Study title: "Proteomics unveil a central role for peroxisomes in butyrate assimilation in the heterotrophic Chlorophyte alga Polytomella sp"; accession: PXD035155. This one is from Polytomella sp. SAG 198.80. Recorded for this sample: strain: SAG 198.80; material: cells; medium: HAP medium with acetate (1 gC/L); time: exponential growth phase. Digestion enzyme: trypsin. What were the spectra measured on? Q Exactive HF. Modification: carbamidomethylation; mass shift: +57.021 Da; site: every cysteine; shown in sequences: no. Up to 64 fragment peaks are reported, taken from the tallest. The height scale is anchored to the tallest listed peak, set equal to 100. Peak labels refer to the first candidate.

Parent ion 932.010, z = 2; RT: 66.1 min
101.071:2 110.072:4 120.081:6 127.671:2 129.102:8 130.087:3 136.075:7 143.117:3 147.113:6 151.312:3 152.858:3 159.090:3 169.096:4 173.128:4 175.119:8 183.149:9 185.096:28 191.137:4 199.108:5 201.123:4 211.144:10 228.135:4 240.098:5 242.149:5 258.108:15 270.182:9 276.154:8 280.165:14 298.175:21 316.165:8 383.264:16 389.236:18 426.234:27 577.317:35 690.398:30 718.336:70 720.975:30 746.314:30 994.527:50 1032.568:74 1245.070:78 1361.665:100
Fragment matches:
718.34 → int PSIQEY
577.32 → y5
690.40 → y6
426.23 → int PSIQ
298.18 → b3
389.24 → y3
280.17 → b3-H2O
211.14 → b2
270.18 → a3
183.15 → a2
129.10 → y1-H2O
276.15 → y2
136.08 → immonium Y
147.11 → y1
130.09 → y1-NH3
101.07 → immonium Q
Best hit: LPSIQEYVSGVISTLEK
Posterior probability: 0.90
Other contenders: none close
PTMs: none; Elemental formula: C84H139N19O28; From protein: Uncharacterized protein (PPAR00522_LOCUS17192, A0A7S0VAJ5); Neutral mass: 1862.005 Da